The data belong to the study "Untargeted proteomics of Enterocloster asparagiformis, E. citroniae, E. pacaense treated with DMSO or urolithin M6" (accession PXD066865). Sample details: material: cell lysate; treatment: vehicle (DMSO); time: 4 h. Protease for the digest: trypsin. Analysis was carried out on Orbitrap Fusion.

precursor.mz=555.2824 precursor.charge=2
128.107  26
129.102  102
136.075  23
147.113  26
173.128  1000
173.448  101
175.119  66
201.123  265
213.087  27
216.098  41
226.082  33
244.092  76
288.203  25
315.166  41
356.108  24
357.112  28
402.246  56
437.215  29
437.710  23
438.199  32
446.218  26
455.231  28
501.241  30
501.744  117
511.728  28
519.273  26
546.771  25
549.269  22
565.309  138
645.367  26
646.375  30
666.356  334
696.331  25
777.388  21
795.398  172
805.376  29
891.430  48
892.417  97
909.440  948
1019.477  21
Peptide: TVNETYNIR, 99%
Elemental formula: C47H76N14O17; Mass error: -0.9 ppm; Share of listed intensity explained: 81%; Backbone bonds with an ion: 7 of 8; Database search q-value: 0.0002; Observed mass: 1108.550 Da; Stretches of unproven order: T1-V2
Assignments: a2 at 173.128, y7 at 909.440, y5 at 666.356, b2 at 201.123, y6 at 795.398, y4 at 565.309, y7-NH3 at 892.417, int(NE) at 244.092, y1 at 175.119, y3 at 402.246, y7-H2O at 891.430, b3 at 315.166, int(NE-CO) at 216.098, int(NE-H2O) at 226.082, y7-H2O++ at 446.218, y2 at 288.203, prec-NH3++ at 546.771, Imm-Y at 136.075, y6-H2O at 777.388